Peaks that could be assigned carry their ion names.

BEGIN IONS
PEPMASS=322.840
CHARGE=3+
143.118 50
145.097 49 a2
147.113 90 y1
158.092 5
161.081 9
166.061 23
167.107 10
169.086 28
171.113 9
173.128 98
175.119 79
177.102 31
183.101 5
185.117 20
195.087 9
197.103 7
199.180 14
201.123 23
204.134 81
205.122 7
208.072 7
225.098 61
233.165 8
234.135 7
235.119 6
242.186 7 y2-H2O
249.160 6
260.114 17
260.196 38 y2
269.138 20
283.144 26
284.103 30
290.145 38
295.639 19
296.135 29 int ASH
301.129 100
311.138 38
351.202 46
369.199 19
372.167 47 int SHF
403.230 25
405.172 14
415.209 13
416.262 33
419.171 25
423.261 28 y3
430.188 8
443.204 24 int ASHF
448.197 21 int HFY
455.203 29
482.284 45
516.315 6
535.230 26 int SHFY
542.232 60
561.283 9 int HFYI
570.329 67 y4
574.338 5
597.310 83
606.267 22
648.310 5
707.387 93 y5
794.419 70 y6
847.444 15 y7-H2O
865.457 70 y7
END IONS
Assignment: TASHFYIK
Chance of being right: 99%
Chemical formula: C46H67N11O12
Calculated monoisotopic mass: 965.4971 Da
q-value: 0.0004
From protein: Activating signal cointegrator 1 complex subunit 3 (Ascc3, E9PZJ8)
Position in protein: 985-992
Order not fixed by the main ion series: none

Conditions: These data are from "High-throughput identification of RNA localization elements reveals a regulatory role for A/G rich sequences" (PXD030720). The sample originates from Mus musculus. Recorded for this sample: material: RNA pull-down eluate from differentiated neuronal cell lysate; extract: desthiobiotinylated RNA affinity purification. The proteins had been digested by trypsin. Tandem mass spectra were obtained on Q Exactive HF. Fragment m/z values are singly charged equivalents where a charge could be assigned, and as recorded otherwise.